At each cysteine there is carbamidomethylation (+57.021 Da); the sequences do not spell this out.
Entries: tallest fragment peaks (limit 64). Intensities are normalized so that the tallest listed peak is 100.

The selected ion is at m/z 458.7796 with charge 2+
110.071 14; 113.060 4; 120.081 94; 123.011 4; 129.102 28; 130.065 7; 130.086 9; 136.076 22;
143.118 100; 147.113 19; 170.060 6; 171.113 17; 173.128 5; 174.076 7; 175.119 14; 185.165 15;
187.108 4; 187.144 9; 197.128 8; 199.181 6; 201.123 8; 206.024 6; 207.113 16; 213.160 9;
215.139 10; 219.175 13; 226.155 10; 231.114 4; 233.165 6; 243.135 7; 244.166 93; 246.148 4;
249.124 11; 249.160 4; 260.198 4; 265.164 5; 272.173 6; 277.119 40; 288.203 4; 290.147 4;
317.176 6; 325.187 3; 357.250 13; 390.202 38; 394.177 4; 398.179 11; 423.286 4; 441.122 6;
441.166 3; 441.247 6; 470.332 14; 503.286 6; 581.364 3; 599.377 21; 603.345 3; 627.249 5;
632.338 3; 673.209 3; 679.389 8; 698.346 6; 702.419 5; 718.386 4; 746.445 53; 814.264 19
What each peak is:
- a2, 143.118
- imm(F), 120.081
- y2, 244.166
- y6, 746.445
- int. FE, 277.119
- int. IFE, 390.202
- y1-H2O, 129.102
- y5, 599.377
- y1, 147.113
- b2, 171.113
- y4, 470.332
- y3, 357.250
- int. FE-CO, 249.124
- y2-H2O, 226.155
- int. EL-CO, 215.139
- y1-NH3, 130.086
- int. EL, 243.135
- int. IFEL, 503.286
- y5-H2O, 581.364
ID: GIFELLPK
Match confidence: secure, 99%
Molecular formula: C45H73N9O11 | Matched intensity: 65% | Bonds covered: 6 of 7 | Termini: one end was not made by the enzyme | Residues the ladder does not order: G1-I2

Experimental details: Protein cleavage by trypsin. The experiment used Orbitrap Exploris 480 as its mass spectrometer.